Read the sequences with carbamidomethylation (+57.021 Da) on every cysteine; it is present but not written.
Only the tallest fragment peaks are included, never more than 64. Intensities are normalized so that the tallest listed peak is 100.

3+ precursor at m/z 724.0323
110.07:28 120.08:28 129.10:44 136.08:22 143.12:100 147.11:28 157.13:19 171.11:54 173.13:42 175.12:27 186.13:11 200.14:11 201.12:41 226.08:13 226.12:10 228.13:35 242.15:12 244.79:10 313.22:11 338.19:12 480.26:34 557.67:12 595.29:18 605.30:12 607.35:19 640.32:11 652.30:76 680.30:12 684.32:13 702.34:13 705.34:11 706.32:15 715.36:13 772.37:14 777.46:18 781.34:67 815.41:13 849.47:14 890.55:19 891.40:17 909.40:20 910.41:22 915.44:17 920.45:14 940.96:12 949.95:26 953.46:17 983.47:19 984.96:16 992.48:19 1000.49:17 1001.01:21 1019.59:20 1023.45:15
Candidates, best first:
1) AVGLISHVLEQNQEGDAAYR [confident, 99%]
Formula: C93H148N28O32; Error: -2.9 ppm; Matched intensity: 57%; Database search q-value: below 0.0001; Order not fixed by the main ion series: A1-V2, I5-V8
Peak annotations: 175.12 [y1]; 338.19 [y2]; 480.26 [y4]; 595.29 [y5]; 652.30 [y6]; 781.34 [y7]; 909.40 [y8]; 1023.45 [y9]; 915.44 [y16^2]; 1000.49 [y18^2]; 171.11 [b2]; 228.13 [b3]; 777.46 [b8]; 890.55 [b9]; 1019.59 [b10]; 891.40 [y8-H2O]; 143.12 [a2]; 200.14 [a3]; 173.13 [IS-CO internal]; 201.12 [IS internal]; 110.07 [imm H]; 136.08 [imm Y]

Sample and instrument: Species in the dataset: Homo sapiens and Mus musculus. Experimental condition: strain: C57BL/6; material: cerebellum; genotype: Sacs knockout; extract: whole tissue lysate (8 M urea); method: Orbitrap Exploris 480. Proteins were proteolysed with trypsin. Fragmentation used: HCD.